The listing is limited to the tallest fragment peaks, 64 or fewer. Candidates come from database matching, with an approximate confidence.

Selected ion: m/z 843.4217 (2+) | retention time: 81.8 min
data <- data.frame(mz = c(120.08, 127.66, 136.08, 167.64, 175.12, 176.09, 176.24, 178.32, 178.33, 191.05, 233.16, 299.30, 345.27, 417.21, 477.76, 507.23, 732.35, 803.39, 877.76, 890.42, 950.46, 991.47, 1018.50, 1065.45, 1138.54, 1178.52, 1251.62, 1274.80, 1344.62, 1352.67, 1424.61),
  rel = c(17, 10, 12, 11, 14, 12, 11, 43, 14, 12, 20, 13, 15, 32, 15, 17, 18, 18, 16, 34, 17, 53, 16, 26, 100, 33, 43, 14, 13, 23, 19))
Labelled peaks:
y1+ 175.12
y6+ 732.35
y7+ 803.39
y8+ 890.42
y9+ 991.47
y10+ 1138.54
y11+ 1251.62
y12+ 1352.67
b4-H2O+ 417.21
imm. F 120.08
imm. Y 136.08
Peptide: YGLTLFTSADEALER
Probability: 99%
Modifications: none | Chemical formula: C75H116N18O26 | Bond coverage: 8 of 14 | Observed mass: 1684.829 Da | Order taken from the database: Y1-L3, D10-E14

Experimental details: Species listed for the study: Yarrowia lipolytica and Rhodotorula toruloides. Recorded for this sample: strain: IFO0880; material: cells; method: label-free data-dependent acquisition, Orbitrap Fusion Lumos. Cleavage enzyme: trypsin. The peptide ions were fragmented by HCD.